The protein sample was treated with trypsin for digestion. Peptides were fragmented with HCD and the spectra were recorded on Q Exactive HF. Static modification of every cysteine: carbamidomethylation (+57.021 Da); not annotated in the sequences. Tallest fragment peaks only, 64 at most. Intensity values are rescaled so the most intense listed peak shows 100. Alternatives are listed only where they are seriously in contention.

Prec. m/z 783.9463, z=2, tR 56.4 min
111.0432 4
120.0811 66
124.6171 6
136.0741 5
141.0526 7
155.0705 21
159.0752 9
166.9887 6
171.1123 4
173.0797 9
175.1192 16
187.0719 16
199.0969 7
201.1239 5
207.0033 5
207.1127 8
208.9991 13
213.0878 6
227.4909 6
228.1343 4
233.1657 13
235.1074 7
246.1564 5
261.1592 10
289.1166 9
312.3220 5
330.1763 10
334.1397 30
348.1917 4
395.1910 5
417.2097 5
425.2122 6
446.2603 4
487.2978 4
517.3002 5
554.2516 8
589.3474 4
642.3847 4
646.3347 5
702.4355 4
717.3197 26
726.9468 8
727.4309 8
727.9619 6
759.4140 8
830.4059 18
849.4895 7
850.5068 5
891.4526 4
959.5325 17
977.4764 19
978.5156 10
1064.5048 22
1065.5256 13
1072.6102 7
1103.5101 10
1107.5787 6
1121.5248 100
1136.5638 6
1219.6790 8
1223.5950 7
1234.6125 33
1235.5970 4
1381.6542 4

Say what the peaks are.
446.2603 is y4; 517.3002 is y5 +A; 646.3347 is y6 +E; 759.4140 is y7 +L; 959.5325 is y9 +SL; 1072.6102 is y10 +L; 1219.6790 is y11 +F; 235.1074 is b2 +FS; 348.1917 is b3 +I; 330.1763 is b3-18; 207.1127 is a2; 120.0811 is Imm-F

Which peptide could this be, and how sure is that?
1. FSIFLSLLEAADLK [99%]

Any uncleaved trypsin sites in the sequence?
None present.

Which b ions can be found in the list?
b2 and b3.

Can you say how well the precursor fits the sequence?
Taking 783.9425 as the calculated m/z, the error equals +4.8 ppm.